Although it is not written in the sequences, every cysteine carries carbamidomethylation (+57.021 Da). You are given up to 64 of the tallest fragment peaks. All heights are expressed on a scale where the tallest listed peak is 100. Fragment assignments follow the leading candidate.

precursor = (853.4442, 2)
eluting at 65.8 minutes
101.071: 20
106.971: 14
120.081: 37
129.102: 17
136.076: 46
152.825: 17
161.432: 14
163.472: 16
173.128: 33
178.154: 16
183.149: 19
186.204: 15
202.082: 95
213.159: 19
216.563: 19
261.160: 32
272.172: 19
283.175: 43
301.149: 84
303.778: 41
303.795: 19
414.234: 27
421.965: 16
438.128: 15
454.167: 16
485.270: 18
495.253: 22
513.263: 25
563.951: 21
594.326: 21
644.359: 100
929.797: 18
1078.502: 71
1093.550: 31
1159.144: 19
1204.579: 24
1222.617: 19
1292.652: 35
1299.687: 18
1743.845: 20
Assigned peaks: {"y6": 644.359, "y11": 1093.550, "y13 +AQ": 1292.652, "b2 +SN": 202.082, "b3 +V": 301.149, "b4 +L": 414.234, "b5 +A": 485.270, "y12-NH3": 1204.579, "PGK internal": 283.175, "PGKTE internal": 513.263, "imm. Q": 101.071, "imm. F": 120.081}
Leading candidate: SNVLAQFSAGSPGKTEL (probable, 90%)
Mods: none
Formula: C74H120N20O26
Theoretical neutral mass: 1704.8683 Da
Error: +3.3 ppm
Explained intensity: 46%
Bonds covered: 6 of 16
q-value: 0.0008
Neutral mass: 1704.874 Da

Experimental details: The sample was taken from Actinia fragacea. Conditions of this sample: material: nematocysts; extract: SDT buffer protein extract, trypsin digest. The sample was digested using trypsin. Spectrometer: Q Exactive HF.